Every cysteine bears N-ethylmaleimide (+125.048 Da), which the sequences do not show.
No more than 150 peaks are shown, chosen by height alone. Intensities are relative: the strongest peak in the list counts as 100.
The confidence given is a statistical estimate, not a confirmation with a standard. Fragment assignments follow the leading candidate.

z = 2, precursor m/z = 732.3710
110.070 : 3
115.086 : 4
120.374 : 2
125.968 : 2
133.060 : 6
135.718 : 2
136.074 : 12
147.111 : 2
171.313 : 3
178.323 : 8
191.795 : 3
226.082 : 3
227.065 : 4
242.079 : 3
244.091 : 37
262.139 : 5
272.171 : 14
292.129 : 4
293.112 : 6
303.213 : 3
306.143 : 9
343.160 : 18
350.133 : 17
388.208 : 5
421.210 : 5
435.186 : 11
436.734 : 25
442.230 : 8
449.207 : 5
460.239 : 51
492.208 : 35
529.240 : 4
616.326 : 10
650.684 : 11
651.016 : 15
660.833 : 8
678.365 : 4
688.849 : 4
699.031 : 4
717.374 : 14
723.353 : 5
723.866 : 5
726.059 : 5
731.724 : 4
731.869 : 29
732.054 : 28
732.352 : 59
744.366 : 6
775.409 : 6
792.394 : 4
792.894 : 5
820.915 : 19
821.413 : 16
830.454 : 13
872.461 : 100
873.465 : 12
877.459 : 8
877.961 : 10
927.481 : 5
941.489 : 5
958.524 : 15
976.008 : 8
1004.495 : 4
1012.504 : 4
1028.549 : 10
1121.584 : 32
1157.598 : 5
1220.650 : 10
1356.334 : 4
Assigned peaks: 136.074: immonium Y; 147.111: y1; 226.082: b2-H2O; 227.065: b2-NH3; 244.091: b2; 262.139: y2; 343.160: b3; 442.230: y4-H2O; 460.239: y4; 616.326: y6; 717.374: y7; 723.353: precursor-H2O 2+; 723.866: precursor-NH3 2+; 830.454: y8; 941.489: y9-NH3; 958.524: y9; 1004.495: b9; 1121.584: y10; 1220.650: y11
Best hit: DQVYQLTGVPTDK
Confidence: 99%
PTMs: none; Precursor error: -2.0 ppm; Share of listed intensity explained: 31%; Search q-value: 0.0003; Observed mass: 1462.727 Da

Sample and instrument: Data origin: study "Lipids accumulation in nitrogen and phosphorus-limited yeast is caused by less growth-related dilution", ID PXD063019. Species in the dataset: Yarrowia lipolytica and Rhodotorula toruloides. Protein digestion was performed with trypsin. Peptides were fragmented with HCD.